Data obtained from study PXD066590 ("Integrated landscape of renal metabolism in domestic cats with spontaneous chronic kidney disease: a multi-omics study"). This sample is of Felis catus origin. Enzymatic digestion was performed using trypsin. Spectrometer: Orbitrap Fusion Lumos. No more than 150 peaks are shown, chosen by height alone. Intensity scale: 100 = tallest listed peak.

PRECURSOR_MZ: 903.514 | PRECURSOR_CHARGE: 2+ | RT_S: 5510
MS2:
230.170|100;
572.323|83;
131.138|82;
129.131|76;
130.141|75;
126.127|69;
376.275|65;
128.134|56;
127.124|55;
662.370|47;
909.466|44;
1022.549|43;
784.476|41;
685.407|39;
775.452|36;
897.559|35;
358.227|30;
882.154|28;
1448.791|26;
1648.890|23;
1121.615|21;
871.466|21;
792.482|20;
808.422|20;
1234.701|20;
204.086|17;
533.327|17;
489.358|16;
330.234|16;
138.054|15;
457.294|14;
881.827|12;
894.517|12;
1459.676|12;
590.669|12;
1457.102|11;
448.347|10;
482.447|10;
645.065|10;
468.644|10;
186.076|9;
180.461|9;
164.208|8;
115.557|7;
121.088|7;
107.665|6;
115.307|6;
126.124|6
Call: (+229.16)-QVDIVITC(+57.02)TGNK(+229.16) 99%
Elemental formula: C72[13C]8H138N18[15N]2O24S
Monoisotopic mass: 1805.0123 Da
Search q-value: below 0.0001
Protein match: S-adenosyl-L-homocysteine hydrolase NAD binding domain-containing protein (AHCYL2, A0ABI7WU73)
Protein positions: 345-356
Precursor neutral mass: 1805.013 Da
Order not shown by the fragments: C8-N11
Matched peaks: 376.275: y1 | 808.422: y5 | 909.466: y6 | 1022.549: y7 | 1121.615: y8 | 1234.701: y9 | 1448.791: y11 | 358.227: b1 | 457.294: b2 | 572.323: b3 | 685.407: b4 | 784.476: b5 | 897.559: b6 | 330.234: a1 | 230.170: whole tag | 126.124: reporter | 126.127: reporter | 127.124: reporter | 128.134: reporter | 129.131: reporter | 130.141: reporter | 131.138: reporter